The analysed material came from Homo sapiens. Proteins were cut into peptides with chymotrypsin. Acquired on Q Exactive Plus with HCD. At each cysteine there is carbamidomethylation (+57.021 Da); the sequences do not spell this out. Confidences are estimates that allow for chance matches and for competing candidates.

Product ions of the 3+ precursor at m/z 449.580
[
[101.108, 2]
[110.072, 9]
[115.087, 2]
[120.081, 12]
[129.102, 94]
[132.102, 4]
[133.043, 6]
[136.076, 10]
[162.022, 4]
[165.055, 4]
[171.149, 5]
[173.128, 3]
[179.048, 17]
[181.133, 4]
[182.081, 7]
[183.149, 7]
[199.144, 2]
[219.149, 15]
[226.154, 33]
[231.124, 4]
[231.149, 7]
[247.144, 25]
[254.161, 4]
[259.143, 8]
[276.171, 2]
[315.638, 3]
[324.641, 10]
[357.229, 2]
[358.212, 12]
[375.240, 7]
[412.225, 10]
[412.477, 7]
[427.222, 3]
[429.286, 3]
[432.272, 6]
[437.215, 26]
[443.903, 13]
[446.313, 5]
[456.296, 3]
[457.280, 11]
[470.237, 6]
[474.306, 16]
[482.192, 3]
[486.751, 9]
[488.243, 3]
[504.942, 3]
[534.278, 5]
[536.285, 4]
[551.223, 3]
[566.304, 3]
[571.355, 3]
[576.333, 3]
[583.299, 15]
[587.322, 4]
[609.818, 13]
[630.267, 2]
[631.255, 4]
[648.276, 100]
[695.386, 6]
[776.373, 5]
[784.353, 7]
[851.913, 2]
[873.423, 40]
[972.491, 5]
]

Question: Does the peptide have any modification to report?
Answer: Modifications to report: none.

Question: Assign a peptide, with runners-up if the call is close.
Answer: KFVVPKPRSEC
Conf.: near certain, 99%

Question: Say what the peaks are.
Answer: a1 at 101.11; imm F at 120.08; imm C(cam) at 133.04; int(VV-CO) at 171.15; y1 at 179.05; int(VV) at 199.14; int(FV-CO) at 219.15; int(PK) at 226.15; int(FV) at 247.14; int(PR) at 254.16; b2-NH3 at 259.14; b2 at 276.17; y5-H2O^2 at 315.64; y5^2 at 324.64; b3-H2O at 357.23; b3-NH3 at 358.21; b3 at 375.24; y7^2 at 437.22; p-NH3^3 at 443.90; a4 at 446.31; b4-H2O at 456.30; b4-NH3 at 457.28; int(PRSE) at 470.24; b4 at 474.31; y8^2 at 486.75; y9^2 at 536.29; y4 at 551.22; b5 at 571.36; b10-NH3^2 at 576.33; y10^2 at 609.82; y5-H2O at 630.27; y5-NH3 at 631.26; y5 at 648.28; int(PKPRSE) at 695.39; y6 at 776.37; y7 at 873.42; y8 at 972.49

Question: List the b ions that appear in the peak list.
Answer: b2, b3, b4 and b5.

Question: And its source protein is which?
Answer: Solute carrier family 25 member 3 (SLC25A3, Q00325), residues 247 to 257.

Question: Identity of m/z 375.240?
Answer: m/z 375.240 is identified as b3, representing the first 3 residues (KFV), charge 1+.